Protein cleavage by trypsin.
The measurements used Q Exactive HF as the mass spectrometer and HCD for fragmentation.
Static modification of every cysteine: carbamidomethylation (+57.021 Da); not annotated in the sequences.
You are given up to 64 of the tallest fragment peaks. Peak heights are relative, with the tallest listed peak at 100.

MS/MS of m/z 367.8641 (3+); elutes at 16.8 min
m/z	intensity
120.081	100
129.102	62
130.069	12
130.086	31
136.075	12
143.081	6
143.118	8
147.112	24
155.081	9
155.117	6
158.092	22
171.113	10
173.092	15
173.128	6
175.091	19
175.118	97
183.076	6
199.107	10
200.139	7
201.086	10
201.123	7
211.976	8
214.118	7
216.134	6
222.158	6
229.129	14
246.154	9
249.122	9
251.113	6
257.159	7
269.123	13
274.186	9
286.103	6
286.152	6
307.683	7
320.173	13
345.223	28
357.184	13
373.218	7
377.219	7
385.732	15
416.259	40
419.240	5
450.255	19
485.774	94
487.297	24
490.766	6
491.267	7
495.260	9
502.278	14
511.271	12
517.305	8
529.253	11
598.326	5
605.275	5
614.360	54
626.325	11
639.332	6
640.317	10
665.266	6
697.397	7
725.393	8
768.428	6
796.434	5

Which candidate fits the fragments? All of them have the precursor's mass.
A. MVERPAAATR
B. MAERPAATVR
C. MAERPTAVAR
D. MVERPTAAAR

C fits best.

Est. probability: 0.99
Peak assignments: 143.118 int. AV-CO; 155.081 int. TA-H2O; 158.092 y1-NH3+; 171.113 int. AV; 173.092 int. TA; 175.091 a2+; 175.118 y1+; 183.076 int. AE-H2O; 199.107 int. PT; 201.086 int. AE; 229.129 y2-NH3+; 246.154 y2+; 286.152 int. ER; 307.683 y6++; 345.223 y3+; 357.184 int. AER; 377.219 y7-NH3++; 385.732 y7++; 416.259 y4+; 450.255 y8++; 485.774 y9++; 517.305 y5+; 614.360 y6+